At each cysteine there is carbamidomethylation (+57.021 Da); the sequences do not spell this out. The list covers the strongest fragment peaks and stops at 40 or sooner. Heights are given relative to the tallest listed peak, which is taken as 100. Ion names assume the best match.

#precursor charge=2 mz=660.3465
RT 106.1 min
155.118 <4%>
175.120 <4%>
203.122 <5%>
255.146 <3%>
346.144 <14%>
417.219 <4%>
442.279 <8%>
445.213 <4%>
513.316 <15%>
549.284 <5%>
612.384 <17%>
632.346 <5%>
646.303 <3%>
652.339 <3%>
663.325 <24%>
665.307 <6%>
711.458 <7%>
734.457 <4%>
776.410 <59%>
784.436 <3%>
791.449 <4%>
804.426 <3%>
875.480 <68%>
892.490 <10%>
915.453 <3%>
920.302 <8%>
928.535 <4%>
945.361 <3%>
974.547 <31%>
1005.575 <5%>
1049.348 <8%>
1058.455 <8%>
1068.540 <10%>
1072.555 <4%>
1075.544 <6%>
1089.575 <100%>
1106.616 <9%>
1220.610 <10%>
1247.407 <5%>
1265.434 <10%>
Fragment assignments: {"175.120": "y1 +R", "549.284": "y4 +CTI", "663.325": "y5 +N", "776.410": "y6 +L", "875.480": "y7 +V", "974.547": "y8 +V", "1089.575": "y9 +D", "1220.610": "y10 +M", "346.144": "b3 +VMD", "445.213": "b4 +V", "646.303": "y5-NH3", "1072.555": "y9-NH3", "203.122": "a2", "417.219": "a4"}
Best candidate: VMDVVLNCTIR, very high, 99%
Modifications: only the fixed ones | Precursor mass error: +3.6 ppm | Bonds covered: 8 of 10

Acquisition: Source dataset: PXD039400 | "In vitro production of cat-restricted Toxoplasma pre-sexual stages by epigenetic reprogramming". Species in the dataset: Homo sapiens and Toxoplasma gondii RH. Digestion: trypsin. The spectra were recorded on Q Exactive HF.